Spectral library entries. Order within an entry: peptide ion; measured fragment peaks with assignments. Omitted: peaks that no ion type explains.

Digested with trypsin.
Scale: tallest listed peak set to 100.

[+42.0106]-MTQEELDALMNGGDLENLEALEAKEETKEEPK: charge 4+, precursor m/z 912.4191
* 104.055 / 44 "immonium M"
* 174.058 / 27 "b1"
* 212.102 / 25 "int TQ-H2O"
* 229.118 / 28 "int LD"
* 230.112 / 100 "int TQ"
* 241.081 / 37 "int EE-H2O"
* 243.135 / 26 "int EL"
* 244.165 / 93 "y2"
* 257.093 / 22 "b2-H2O"
* 258.109 / 24 "int QE"
* 259.092 / 27 "int EE"
* 275.105 / 28 "b2"
* 300.155 / 67 "int LDA"
* 344.118 / 28 "int NGGD"
* 355.198 / 43 "y3-H2O"
* 359.155 / 77 "int TQE"
* 385.153 / 80 "b3-H2O"
* 387.148 / 30 "int QEE"
* 403.162 / 28 "b3"
* 502.252 / 26 "y4"
* 514.188 / 31 "b4-H2O"
* 532.203 / 76 "b4"
* 643.241 / 39 "b5-H2O"
* 661.246 / 66 "b5"
* 731.398 / 23 "y6"
* 756.310 / 21 "b6-H2O"
* 774.327 / 22 "b6"
* 871.342 / 35 "b7-H2O"
* 929.466 / 22 "y16(2+)"
* 942.396 / 30 "b8-H2O"
* 960.408 / 21 "b8"
* 989.472 / 27 "y8"
* 1117.567 / 28 "y9"
* 1188.594 / 55 "y10"
* 1222.073 / 36 "y22(2+)"
* 1317.661 / 27 "y11"
* 1986.976 / 70 "y17"
* 2100.041 / 33 "y18"
* 2215.102 / 24 "y19"
* 2272.095 / 37 "y20"
* 2329.119 / 89 "y21"
* 2443.218 / 78 "y22"
* 2574.195 / 57 "y23"
Conf.: 99%

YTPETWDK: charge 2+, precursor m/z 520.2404
* 74.060 / 4 "immonium T"
* 84.081 / 5 "immonium K-NH3"
* 129.102 / 16 "y1-H2O"
* 130.086 / 13 "y1-NH3"
* 136.076 / 100 "immonium Y"
* 147.112 / 19 "y1"
* 199.107 / 17 "int TP"
* 227.103 / 25 "int PE"
* 237.123 / 95 "a2"
* 262.139 / 20 "y2"
* 265.117 / 30 "b2"
* 302.114 / 3 "int WD"
* 310.139 / 3 "int TPE-H2O"
* 328.150 / 14 "int TPE"
* 403.160 / 5 "int TWD"
* 448.218 / 17 "y3"
* 549.266 / 34 "y4"
* 629.255 / 17 "int PETWD"
* 660.298 / 3 "y5-H2O"
* 678.303 / 13 "y5"
* 775.361 / 65 "y6"
Conf.: 99%

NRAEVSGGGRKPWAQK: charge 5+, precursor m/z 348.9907
* 129.102 / 52 "y1-H2O"
* 130.086 / 24 "y1-NH3"
* 147.113 / 29 "y1"
* 254.124 / 47 "b2-NH3"
* 257.161 / 12 "y2-H2O"
* 258.144 / 22 "y2-NH3"
* 271.151 / 45 "b2"
* 325.162 / 15 "b3-NH3"
* 342.188 / 42 "b3"
* 346.207 / 18 "y3"
* 362.205 / 60 "y10(3+)"
* 391.215 / 100 "y11(3+)"
* 443.234 / 31 "a4"
* 454.205 / 15 "b4-NH3"
* 471.231 / 91 "b4"
* 514.294 / 37 "y9(2+)"
* 534.290 / 23 "y10-NH3(2+)"
* 542.805 / 95 "y10(2+)"
* 577.807 / 12 "y11-NH3(2+)"
* 586.320 / 71 "y11(2+)"
* 629.344 / 13 "y5"
Conf.: 99%

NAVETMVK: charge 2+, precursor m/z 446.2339
* 72.081 / 78 "immonium V"
* 84.081 / 21 "immonium K-NH3"
* 87.055 / 31 "a1"
* 102.055 / 8 "immonium E"
* 104.053 / 7 "immonium M"
* 129.102 / 25 "y1-H2O"
* 130.086 / 17 "y1-NH3"
* 147.113 / 36 "y1"
* 158.092 / 100 "a2"
* 186.087 / 42 "b2"
* 246.181 / 22 "y2"
* 268.128 / 6 "b3-NH3"
* 285.155 / 9 "b3"
* 312.156 / 7 "int VET-H2O"
* 330.165 / 14 "int VET"
* 344.127 / 9 "int ETM-H2O"
* 362.136 / 9 "int ETM"
* 377.221 / 14 "y3"
* 461.206 / 8 "int VETM"
* 478.269 / 20 "y4"
* 589.301 / 16 "y5-H2O"
* 607.311 / 31 "y5"
* 706.381 / 21 "y6"
Conf.: 99%